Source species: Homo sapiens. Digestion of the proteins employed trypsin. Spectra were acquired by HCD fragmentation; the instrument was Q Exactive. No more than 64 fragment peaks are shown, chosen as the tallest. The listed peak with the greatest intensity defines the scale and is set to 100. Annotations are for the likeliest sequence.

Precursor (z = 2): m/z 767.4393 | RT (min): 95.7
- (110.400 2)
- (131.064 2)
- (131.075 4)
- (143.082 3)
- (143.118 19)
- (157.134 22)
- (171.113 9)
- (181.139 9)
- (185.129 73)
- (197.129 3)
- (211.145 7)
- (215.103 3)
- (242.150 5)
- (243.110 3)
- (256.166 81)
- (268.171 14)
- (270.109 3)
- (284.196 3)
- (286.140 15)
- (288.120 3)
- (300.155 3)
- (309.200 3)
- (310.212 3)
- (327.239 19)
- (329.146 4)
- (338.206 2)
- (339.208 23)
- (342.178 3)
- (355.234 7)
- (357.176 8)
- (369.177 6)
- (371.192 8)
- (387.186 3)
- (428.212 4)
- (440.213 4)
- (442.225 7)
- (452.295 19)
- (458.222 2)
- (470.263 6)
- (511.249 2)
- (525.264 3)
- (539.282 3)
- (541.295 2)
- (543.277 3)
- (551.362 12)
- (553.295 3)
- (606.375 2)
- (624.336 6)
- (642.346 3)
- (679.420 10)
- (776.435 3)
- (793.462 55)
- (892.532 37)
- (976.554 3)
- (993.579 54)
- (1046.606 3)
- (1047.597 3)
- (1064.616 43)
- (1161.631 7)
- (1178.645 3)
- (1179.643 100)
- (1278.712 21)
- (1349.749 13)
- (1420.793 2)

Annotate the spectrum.
181.139 (y_1), 268.171 (y_2), 339.208 (y_3), 452.295 (y_4), 551.362 (y_5), 679.420 (y_6), 793.462 (y_7), 892.532 (y_8), 993.579 (y_9), 1064.616 (y_10), 1179.643 (y_11), 1278.712 (y_12), 1349.749 (y_13), 1420.793 (y_14), 185.129 (b_2), 256.166 (b_3), 355.234 (b_4), 470.263 (b_5), 541.295 (b_6), 642.346 (b_7), 776.435 (y_7-17), 976.554 (y_9-17), 1046.606 (y_10-18), 1047.597 (y_10-17), 1161.631 (y_11-18), 624.336 (b_7-18), 1178.645 (b_12-17), 157.134 (a_2), 327.239 (a_4), 143.082 (int(AA)), 143.118 (int(AV-28)), 171.113 (int(AV)), 215.103 (int(VD)), 242.150 (int(AAV)), 243.110 (int(NQ)), 270.109 (int(DAT-18)), 284.196 (int(VLA)), 286.140 (int(AVD)), 288.120 (int(DAT)), 342.178 (int(VNQ)), 357.176 (int(AAVD)), 387.186 (int(VDAT))

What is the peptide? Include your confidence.
  LAAVDATVNQVLASR(+6.02) (confident, 99%)

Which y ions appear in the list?
y1, y2, y3, y4, y5, y6, y7, y8, y9, y10, y11, y12, y13 and y14.

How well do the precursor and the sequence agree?
The theoretical value, m/z 767.4382, yields a relative error of +1.5 ppm.